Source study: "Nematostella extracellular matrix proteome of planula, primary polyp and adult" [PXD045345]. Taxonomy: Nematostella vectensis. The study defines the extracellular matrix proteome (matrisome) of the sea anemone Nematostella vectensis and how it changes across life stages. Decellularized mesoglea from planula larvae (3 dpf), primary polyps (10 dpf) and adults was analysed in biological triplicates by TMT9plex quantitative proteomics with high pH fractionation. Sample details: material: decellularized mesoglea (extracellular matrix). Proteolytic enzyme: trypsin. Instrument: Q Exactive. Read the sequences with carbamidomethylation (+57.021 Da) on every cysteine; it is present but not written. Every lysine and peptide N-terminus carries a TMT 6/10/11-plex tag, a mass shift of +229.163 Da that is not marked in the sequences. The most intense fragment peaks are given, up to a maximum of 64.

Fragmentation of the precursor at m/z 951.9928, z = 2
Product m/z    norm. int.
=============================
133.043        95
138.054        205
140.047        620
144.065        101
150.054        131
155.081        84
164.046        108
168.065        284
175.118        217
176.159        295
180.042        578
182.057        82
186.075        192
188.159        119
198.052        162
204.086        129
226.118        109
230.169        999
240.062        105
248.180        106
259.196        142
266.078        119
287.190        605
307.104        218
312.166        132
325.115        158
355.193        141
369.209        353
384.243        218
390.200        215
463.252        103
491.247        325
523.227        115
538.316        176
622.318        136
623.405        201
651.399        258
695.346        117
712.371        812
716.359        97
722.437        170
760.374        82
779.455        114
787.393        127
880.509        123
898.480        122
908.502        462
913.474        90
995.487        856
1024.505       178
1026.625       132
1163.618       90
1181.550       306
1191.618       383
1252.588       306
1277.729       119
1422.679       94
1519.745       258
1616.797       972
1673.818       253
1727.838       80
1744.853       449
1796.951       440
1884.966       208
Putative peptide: GPPGLAGEPGEPGTQGPR
Match confidence: 0.99
Runners-up: none
Modifications: only the fixed ones | Molecular formula: C79[13C]4H132N23[15N]O27 | Calculated monoisotopic mass: 1901.9798 Da | Precursor mass error: -4.6 ppm | Intensity explained: 52% | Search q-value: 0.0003 | Species: Nematostella vectensis | Precursor neutral mass: 1901.971 Da
Peak labels: 175.12 y1, 712.37 y7, 995.49 y10, 1181.55 y12, 1252.59 y13, 1422.68 y15, 1519.75 y16, 760.37 y16++, 1616.80 y17, 287.19 b1, 384.24 b2, 538.32 b4, 651.40 b5, 722.44 b6, 779.46 b7, 908.50 b8, 1191.62 b11, 312.17 y3-NH3, 695.35 y7-NH3, 259.20 a1, 623.41 a5, 880.51 a8, 1163.62 a11, 155.08 internal-PG, 230.17 cleaved tag